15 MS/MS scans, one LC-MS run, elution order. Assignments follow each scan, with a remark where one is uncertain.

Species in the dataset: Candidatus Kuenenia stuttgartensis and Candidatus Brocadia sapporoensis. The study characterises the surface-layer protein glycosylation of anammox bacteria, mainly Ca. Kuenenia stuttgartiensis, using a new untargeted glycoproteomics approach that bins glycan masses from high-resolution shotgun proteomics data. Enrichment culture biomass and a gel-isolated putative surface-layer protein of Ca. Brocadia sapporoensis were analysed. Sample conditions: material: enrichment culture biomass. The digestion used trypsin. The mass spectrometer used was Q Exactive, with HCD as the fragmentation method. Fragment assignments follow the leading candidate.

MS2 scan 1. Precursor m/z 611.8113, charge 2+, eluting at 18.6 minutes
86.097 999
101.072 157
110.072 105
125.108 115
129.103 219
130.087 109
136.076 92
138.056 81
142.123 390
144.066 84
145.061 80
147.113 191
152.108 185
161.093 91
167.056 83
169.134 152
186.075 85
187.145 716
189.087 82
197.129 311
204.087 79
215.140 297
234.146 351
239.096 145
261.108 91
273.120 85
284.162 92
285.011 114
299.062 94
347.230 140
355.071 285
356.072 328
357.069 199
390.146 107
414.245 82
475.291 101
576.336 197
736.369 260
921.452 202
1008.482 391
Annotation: 147.11 y1 +K, 234.15 y2 +S, 347.23 y3 +L, 475.29 y4 +Q, 576.34 y5 +T, 736.37 y6 +C[Carbamidomethyl], 921.45 y8 +GQ, 1008.48 y9 +S, 215.14 b2 +LT, 129.10 y1-H2O, 130.09 y1-NH3, 197.13 b2-H2O, 284.16 b3-H2O, 187.15 a2, 145.06 int. SG, 161.09 int. TS-CO, 189.09 int. TS, 273.12 int. SGQ, 390.15 int. QC[Carbamidomethyl]T, 86.10 imm. L/I, 101.07 imm. Q
Sequence: LTSGQC[Carbamidomethyl]TQLSK [99%]
Matched intensity: 65%
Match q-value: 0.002
Specificity: one end was not made by the enzyme

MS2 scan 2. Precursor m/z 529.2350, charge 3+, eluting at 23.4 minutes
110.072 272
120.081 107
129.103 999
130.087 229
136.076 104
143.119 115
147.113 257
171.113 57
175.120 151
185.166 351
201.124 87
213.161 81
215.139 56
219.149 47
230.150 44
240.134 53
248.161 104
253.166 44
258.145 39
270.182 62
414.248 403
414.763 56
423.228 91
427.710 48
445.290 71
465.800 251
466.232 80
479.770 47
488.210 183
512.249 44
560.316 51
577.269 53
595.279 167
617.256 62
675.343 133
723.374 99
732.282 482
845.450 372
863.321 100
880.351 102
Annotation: 147.11 y1 +K, 248.16 y2 +T, 466.23 y4 +SM, 595.28 y5 +E, 723.37 y6 +K, 427.71 y7++ +M, 488.21 b4, 617.26 b5 +E, 732.28 b6 +D, 863.32 b7 +M, 129.10 y1-H2O, 130.09 y1-NH3, 230.15 y2-H2O, 577.27 y5-H2O
Sequence: [Formyl]-SRTDEDMKESMTK [65%] or S[Formyl]RTDEDMKESMTK [15%] or SRT[Formyl]DEDMKESMTK [5%]
These differ only in where the modification sits.

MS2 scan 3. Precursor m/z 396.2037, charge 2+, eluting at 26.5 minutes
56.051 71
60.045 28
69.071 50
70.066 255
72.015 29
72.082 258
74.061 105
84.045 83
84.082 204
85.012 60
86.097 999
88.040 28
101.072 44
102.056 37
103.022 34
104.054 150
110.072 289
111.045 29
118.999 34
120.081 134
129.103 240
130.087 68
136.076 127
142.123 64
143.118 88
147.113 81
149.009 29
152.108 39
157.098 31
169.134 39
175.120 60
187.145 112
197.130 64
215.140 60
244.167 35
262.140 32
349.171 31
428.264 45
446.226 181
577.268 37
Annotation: 147.11 y1 +K, 262.14 y2 +S[Formyl], 349.17 y3 +S, 446.23 y4 +P, 577.27 y5 +M, 215.14 b2 +LT, 129.10 y1-H2O, 130.09 y1-NH3, 197.13 b2-H2O, 187.15 a2, 60.05 imm. S, 70.07 imm. P, 74.06 imm. T, 84.08 imm. K-NH3, 86.10 imm. L/I, 104.05 imm. M
Sequence: LTMPSS[Formyl]K [85%] or LTMPS[Formyl]SK [5%]
These differ only in where the modification sits.
Matched intensity: 60%
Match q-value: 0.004

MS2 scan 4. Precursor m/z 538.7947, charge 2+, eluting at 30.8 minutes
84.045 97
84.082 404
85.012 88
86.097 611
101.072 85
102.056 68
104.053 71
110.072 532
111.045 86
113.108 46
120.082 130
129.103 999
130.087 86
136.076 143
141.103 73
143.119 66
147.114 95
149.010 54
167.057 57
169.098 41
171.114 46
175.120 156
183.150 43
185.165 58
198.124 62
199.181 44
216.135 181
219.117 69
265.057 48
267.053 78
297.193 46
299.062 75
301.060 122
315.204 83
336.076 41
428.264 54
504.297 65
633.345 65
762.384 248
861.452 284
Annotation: 175.12 y1 +R, 633.35 y5, 762.38 y6 +E, 861.45 y7 +V, 216.14 b2 +SK, 315.20 b3 +V, 198.12 b2-H2O, 297.19 b3-H2O, 84.05 imm. E-H2O, 84.08 imm. K-NH3, 86.10 imm. L/I, 102.06 imm. E, 104.05 imm. M
Sequence: SKVEE[Methyl]LAMR [60%] or SKVE[Methyl]ELAMR [5%]
These differ only in where the modification sits.

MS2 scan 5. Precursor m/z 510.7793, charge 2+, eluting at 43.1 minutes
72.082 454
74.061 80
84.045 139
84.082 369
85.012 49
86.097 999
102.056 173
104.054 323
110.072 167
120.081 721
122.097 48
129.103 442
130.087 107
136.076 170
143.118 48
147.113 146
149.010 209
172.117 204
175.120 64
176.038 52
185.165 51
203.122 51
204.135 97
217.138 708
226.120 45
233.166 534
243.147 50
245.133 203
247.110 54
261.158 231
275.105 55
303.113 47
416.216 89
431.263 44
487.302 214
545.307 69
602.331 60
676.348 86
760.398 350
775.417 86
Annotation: 147.11 y1 +K, 261.16 y2 +N, 431.26 y4 +GI, 545.31 y5 +N, 676.35 y6 +M, 775.42 y7 +V, 245.13 b2 +ML, 129.10 y1-H2O, 130.09 y1-NH3, 243.15 y2-H2O, 217.14 a2, 303.11 int. MNG, 72.08 imm. V, 84.08 imm. K-NH3, 86.10 imm. L/I, 104.05 imm. M
Sequence: MLVMNGINK picked at isotope +1 [90%]
Matched intensity: 54%

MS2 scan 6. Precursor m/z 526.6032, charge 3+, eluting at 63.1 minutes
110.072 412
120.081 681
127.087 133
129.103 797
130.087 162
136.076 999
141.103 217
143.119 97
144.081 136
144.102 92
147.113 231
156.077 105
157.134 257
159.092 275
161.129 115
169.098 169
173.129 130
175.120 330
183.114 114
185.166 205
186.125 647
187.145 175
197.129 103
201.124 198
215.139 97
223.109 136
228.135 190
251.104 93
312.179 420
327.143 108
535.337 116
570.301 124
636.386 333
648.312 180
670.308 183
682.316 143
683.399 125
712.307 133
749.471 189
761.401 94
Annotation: 147.11 y1 +K, 535.34 y4 +AFR[Methyl], 636.39 y5 +T, 749.47 y6 +L, 129.10 y1-H2O, 130.09 y1-NH3, 186.13 a2, 120.08 imm. F, 136.08 imm. Y
Sequence: NVYSDSYLTAFR[Methyl]K [35%]

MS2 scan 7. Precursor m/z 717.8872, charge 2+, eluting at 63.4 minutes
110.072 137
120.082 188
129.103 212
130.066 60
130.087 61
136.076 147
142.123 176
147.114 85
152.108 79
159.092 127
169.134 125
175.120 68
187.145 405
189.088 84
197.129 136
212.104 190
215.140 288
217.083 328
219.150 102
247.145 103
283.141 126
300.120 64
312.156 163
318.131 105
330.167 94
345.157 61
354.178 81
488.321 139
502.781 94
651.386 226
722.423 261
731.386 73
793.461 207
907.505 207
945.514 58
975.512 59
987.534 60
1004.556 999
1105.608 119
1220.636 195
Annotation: 488.32 y4, 651.39 y5 +Y, 722.42 y6 +A, 793.46 y7 +A, 907.51 y8 +N, 1004.56 y9 +P, 502.78 y9++, 1105.61 y10 +T, 1220.64 y11 +D, 215.14 b2 +LT, 330.17 b3 +D, 987.53 y9-NH3, 197.13 b2-H2O, 312.16 b3-H2O, 187.15 a2, 189.09 int. TD-CO, 212.10 int. PN, 217.08 int. TD, 283.14 int. PNA, 300.12 int. TDT-H2O, 318.13 int. TDT, 354.18 int. PNAA, 136.08 imm. Y
Sequence: LTDTPNAAYSLVR[Methyl] [30%]

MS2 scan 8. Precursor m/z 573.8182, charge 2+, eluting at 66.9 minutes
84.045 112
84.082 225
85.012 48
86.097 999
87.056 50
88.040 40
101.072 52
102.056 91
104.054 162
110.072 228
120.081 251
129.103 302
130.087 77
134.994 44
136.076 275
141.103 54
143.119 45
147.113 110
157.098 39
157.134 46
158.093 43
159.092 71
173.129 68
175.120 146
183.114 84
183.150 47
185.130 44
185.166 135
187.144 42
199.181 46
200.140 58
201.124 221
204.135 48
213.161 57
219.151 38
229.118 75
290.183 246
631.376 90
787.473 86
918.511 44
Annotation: -
Sequence: no reliable match

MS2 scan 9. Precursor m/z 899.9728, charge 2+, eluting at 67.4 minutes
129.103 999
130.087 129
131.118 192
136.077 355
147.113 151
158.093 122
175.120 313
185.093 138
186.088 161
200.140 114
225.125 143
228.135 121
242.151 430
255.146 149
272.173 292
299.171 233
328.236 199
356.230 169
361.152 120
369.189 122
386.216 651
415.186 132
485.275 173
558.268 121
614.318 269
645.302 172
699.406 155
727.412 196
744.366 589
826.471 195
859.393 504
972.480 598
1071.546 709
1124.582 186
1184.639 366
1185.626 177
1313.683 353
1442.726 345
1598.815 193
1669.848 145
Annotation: 175.12 y1 +R, 272.17 y2 +P, 386.22 y3 +N, 558.27 y5 +GD, 645.30 y6 +S, 744.37 y7 +V, 859.39 y8 +D, 972.48 y9 +L, 1071.55 y10 +V, 1184.64 y11 +I, 1313.68 y12 +E, 1442.73 y13 +E, 1598.82 y15 +GV, 1669.85 y16 +A, 200.14 b2 +KA, 356.23 b4 +GV, 485.28 b5 +E, 614.32 b6 +E, 727.41 b7 +I, 826.47 b8 +V, 158.09 y1-NH3, 255.15 y2-NH3, 369.19 y3-NH3, 328.24 a4, 699.41 a7, 228.14 int. AGV, 415.19 int. GVEE
Sequence: KAGVEEIVLDVSGDNPR picked at isotope +1 [99%]
Matched intensity: 69%
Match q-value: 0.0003

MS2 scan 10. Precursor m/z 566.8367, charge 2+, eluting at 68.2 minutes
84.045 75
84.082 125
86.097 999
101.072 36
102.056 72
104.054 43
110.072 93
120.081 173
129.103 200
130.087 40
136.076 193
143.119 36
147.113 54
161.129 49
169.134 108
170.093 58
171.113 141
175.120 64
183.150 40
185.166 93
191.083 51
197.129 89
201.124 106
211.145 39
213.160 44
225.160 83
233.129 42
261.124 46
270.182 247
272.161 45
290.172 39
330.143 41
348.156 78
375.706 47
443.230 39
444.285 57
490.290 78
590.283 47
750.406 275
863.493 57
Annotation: 147.11 y1 +K, 290.17 y2 +E[Methyl], 490.29 y4 +SL, 750.41 y6 +PY, 375.71 y6++, 863.49 y7 +L, 171.11 b2 +LG, 270.18 b3 +V, 129.10 y1-H2O, 130.09 y1-NH3, 272.16 y2-H2O, 143.12 a2, 183.15 int. LP-CO, 185.17 int. VL-CO, 201.12 int. SL, 211.15 int. LP, 213.16 int. VL, 233.13 int. PY-CO, 261.12 int. PY, 330.14 int. PYS-H2O, 348.16 int. PYS, 84.08 imm. K-NH3, 86.10 imm. L/I, 136.08 imm. Y
Sequence: LGVLPYSLE[Methyl]K [90%]
Matched intensity: 73%
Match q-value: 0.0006

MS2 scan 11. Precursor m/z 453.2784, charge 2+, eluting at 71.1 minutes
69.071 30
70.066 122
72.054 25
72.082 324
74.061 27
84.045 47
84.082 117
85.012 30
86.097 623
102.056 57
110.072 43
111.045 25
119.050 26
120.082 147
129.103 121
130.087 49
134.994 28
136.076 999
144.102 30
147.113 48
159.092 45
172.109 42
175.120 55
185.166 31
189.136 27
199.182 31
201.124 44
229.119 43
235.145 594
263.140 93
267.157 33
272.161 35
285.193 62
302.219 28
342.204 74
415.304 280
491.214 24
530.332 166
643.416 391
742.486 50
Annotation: 189.14 y1 +R[Methyl], 302.22 y2 +I, 415.30 y3 +L, 530.33 y4 +D, 643.42 y5 +I, 742.49 y6 +V, 263.14 b2 +YV, 172.11 y1-NH3, 285.19 y2-NH3, 235.15 a2, 201.12 int. ID-CO, 229.12 int. ID, 342.20 int. IDL, 72.08 imm. V, 86.10 imm. L/I, 136.08 imm. Y
Sequence: YVIDLIR[Methyl] [90%]
Matched intensity: 76%
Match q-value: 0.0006

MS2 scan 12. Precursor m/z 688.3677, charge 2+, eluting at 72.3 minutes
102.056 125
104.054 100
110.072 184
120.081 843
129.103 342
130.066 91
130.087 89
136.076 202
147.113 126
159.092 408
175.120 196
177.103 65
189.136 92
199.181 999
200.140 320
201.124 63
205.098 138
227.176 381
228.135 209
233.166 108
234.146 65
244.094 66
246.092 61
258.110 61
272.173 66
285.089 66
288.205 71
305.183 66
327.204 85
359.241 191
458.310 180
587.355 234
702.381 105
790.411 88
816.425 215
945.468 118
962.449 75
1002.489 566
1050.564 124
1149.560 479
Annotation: 189.14 y1 +R[Methyl], 288.21 y2 +V, 359.24 y3 +A, 458.31 y4 +V, 587.36 y5 +E, 702.38 y6 +D, 816.43 y7 +N, 945.47 y8 +E, 1002.49 y9 +G, 1149.56 y10 +F, 227.18 b2 +LL, 199.18 a2, 177.10 int. FG-CO, 205.10 int. FG, 244.09 int. EN, 102.06 imm. E, 120.08 imm. F
Sequence: LLFGENDEVAVR[Methyl] [85%]
Matched intensity: 60%
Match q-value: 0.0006

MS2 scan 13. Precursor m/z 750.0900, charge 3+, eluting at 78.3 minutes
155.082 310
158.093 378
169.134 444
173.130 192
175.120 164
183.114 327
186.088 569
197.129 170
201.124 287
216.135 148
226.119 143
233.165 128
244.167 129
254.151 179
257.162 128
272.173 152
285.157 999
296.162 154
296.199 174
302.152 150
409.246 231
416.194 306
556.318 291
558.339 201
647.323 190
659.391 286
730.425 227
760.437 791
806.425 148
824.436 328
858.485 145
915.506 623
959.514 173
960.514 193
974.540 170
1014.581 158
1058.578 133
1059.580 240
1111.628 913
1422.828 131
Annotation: 244.17 y2 +PK, 558.34 y5 +GTR, 659.39 y6 +T, 730.43 y7 +A, 858.49 y9 +GA, 915.51 y10 +G, 1014.58 y11 +V, 1111.63 y12 +P, 556.32 y12++, 1422.83 y15 +PTI, 760.44 y16++ +P, 201.12 b2 +VT, 959.51 y20-NH3++, 183.11 b2-H2O, 296.20 b3-H2O, 173.13 a2, 155.08 int. PG, 169.13 int. PV-CO, 186.09 int. GGA, 197.13 int. PV, 254.15 int. PVG, 285.16 int. VGGA, 296.16 int. PPT, 302.15 int. PGF, 409.25 int. PPTI, 416.19 int. PGFN
Sequence: VTLPGFNPPTIPVGGAATGTRPK [99%]
Matched intensity: 76%
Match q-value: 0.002
Specificity: one end was not made by the enzyme

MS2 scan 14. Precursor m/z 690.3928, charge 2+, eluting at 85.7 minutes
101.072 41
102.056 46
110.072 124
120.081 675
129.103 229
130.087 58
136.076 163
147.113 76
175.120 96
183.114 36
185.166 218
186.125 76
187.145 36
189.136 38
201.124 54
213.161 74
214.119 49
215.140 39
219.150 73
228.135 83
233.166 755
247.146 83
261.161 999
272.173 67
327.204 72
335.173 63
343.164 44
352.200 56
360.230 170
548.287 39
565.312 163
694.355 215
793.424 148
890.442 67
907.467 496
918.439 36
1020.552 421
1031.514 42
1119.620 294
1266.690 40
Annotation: 189.14 y1 +R[Methyl], 352.20 y2 +Y, 565.31 y4 +NV, 694.36 y5 +E, 793.42 y6 +V, 907.47 y7 +N, 1020.55 y8 +I, 1119.62 y9 +V, 1266.69 y10 +F, 261.16 b2 +IF, 360.23 b3 +V, 335.17 y2-NH3, 548.29 y4-NH3, 890.44 y7-NH3, 233.17 a2, 185.17 int. VI-CO, 186.13 int. NV-CO, 213.16 int. VI, 214.12 int. NV, 219.15 int. FV-CO, 228.14 int. IN, 247.15 int. FV, 327.20 int. VIN, 343.16 int. NVE, 102.06 imm. E, 120.08 imm. F, 136.08 imm. Y
Sequence: IFVINVENVYR[Methyl] [85%]
Matched intensity: 86%
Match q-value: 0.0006

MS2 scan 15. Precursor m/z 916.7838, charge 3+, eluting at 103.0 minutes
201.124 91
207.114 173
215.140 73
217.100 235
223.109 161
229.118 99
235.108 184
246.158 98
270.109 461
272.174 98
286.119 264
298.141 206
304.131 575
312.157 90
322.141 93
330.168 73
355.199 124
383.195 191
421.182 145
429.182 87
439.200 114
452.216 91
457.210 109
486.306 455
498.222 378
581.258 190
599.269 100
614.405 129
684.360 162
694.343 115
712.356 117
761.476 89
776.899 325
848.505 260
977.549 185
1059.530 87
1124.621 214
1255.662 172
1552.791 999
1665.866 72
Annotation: 486.31 y4, 614.41 y5 +K, 761.48 y6 +F, 848.51 y7 +S, 977.55 y8 +E, 1124.62 y9 +F, 1255.66 y10 +M, 1552.79 y13 +PAE, 776.90 y13++, 1665.87 y14 +L, 235.11 b2 +FS, 322.14 b3 +S, 272.17 y2-H2O, 217.10 b2-H2O, 304.13 b3-H2O, 207.11 a2, 201.12 int. VT, 215.14 int. TL, 229.12 int. DL, 270.11 int. PGD, 298.14 int. PAE, 312.16 int. LDT-H2O, 330.17 int. LDT, 383.20 int. PGDL, 429.18 int. PAEM, 498.22 int. PGDLD, 599.27 int. PGDLDT
Sequence: FSSYPGDLDTLPAEMFESFKPVTR[Methyl] [35%]